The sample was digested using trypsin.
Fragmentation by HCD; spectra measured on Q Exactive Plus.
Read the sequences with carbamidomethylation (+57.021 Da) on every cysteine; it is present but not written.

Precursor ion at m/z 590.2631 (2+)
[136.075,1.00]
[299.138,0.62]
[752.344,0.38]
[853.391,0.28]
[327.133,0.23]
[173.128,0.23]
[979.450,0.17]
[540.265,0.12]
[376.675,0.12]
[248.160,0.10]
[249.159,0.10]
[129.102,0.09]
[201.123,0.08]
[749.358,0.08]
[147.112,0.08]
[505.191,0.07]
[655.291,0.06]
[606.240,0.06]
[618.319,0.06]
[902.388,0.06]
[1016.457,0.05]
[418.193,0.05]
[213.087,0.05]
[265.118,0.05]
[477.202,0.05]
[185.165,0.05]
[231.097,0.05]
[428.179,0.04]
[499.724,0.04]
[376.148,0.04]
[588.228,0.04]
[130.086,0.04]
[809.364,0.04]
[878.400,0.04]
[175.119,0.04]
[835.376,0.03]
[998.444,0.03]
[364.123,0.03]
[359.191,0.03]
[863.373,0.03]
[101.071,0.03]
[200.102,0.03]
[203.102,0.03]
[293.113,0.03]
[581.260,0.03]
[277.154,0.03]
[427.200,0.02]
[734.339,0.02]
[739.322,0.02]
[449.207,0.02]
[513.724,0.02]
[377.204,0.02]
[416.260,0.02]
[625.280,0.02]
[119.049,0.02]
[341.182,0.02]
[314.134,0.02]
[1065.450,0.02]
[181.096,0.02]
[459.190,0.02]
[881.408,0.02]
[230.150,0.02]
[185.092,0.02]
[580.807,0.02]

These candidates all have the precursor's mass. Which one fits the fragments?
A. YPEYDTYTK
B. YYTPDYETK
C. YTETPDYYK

Choose B, YYTPDYETK.

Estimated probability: 0.99
Assigned peaks: y1 +K 147.11, y2 +T 248.16, y3 +E 377.20, y4 +Y 540.27, y5 +D 655.29, y6 +P 752.34, y6 2+ 376.68, y7 +T 853.39, y7 2+ 427.20, y8 +Y 1016.46, b2 +YY 327.13, b3 +T 428.18, y1-H2O 129.10, y1-NH3 130.09, y2-H2O 230.15, y3-H2O 359.19, y6-H2O 734.34, y7-H2O 835.38, y7-H2O 2+ 418.19, y8-H2O 998.44, y8-H2O 2+ 499.72, a2 299.14, prec-H2O 2+ 581.26, internal-PD-CO 185.09, internal-ET-CO 203.10, internal-PD 213.09, internal-ET 231.10, internal-YT 265.12, internal-YE 293.11, internal-TPD 314.13, internal-PDY 376.15, internal-PDYE 505.19, internal-PDYET 606.24, imm(Y) 136.08